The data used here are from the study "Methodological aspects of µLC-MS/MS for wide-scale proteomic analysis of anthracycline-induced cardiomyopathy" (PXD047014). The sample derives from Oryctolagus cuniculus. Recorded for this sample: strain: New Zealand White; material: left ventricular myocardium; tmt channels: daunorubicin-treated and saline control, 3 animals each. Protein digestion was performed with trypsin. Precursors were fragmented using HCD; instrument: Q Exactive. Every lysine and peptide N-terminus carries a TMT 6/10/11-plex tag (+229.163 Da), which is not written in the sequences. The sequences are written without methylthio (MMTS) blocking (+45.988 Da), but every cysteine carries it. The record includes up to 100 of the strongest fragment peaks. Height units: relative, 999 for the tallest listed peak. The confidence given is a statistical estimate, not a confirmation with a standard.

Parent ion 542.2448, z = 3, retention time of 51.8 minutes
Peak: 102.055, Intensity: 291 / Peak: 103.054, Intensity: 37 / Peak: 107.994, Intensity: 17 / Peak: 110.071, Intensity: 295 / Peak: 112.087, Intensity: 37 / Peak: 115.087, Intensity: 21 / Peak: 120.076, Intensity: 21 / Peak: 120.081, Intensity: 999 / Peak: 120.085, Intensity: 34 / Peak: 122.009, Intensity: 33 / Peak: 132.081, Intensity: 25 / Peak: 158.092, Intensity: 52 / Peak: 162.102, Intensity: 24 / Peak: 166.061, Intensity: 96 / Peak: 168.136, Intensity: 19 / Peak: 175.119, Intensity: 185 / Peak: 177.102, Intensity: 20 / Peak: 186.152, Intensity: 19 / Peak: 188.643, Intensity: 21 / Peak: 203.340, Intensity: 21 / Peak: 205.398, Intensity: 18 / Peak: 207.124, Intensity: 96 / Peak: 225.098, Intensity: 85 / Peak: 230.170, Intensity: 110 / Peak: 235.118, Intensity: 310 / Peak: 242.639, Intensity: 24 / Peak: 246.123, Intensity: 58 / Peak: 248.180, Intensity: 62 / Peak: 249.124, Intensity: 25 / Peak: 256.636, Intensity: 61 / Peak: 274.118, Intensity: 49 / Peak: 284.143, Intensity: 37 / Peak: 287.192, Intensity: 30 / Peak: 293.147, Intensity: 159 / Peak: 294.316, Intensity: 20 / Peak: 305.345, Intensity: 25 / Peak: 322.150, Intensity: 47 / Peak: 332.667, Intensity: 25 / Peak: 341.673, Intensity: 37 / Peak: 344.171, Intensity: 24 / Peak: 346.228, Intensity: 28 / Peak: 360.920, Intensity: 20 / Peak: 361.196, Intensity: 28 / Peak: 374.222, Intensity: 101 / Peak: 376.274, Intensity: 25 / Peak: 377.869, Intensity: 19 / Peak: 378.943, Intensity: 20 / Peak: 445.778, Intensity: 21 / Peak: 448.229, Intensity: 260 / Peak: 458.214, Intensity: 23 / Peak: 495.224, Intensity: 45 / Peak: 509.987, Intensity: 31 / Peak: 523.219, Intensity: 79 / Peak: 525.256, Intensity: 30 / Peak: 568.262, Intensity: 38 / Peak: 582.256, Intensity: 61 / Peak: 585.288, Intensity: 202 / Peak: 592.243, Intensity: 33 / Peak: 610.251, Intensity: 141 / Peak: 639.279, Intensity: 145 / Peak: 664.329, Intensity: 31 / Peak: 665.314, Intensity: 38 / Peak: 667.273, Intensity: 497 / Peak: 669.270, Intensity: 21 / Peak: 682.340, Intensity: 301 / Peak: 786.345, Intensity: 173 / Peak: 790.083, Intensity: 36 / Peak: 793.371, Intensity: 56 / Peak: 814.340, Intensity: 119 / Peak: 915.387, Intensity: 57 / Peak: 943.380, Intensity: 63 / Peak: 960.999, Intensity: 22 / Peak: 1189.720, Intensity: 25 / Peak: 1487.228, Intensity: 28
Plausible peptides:
- GSCSGFEPHSWR	99%
Modifications: only the fixed ones | Elemental formula: C67[13C]4H102N19[15N]O20S2 | Backbone bonds with an ion: 11 of 11 | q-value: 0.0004 | Source protein: LIM and cysteine-rich domains protein 1 (LMCD1, G1SYM7) | Protein's organism: Oryctolagus cuniculus | Neutral mass: 1623.713 Da | Order taken from the database: none
Fragment matches: 102.055 is immonium E, 110.071 is immonium H, 112.087 is immonium R-NH3, 120.081 is immonium F, 158.092 is y1-NH3+, 175.119 is y1+, 207.124 is internal PH-CO, 225.098 is internal HS, 230.170 is whole tag, 235.118 is internal PH, 246.123 is internal SW-CO, 274.118 is internal SW, 284.143 is y4-H2O++, 287.192 is b1+, 293.147 is y4++, 322.150 is internal PHS, 332.667 is y5-H2O++, 341.673 is y5++, 344.171 is y2-NH3+, 346.228 is a2+, 361.196 is y2+, 374.222 is b2+, 448.229 is y3+, 495.224 is a3+, 523.219 is b3+, 568.262 is y4-NH3+, 582.256 is a4+, 585.288 is y4+, 592.243 is b4-H2O+, 610.251 is b4+, 639.279 is a5+, 664.329 is y5-H2O+, 665.314 is y5-NH3+, 667.273 is b5+, 682.340 is y5+, 786.345 is a6+, 793.371 is y6-H2O+, 814.340 is b6+, 915.387 is a7+, 943.380 is b7+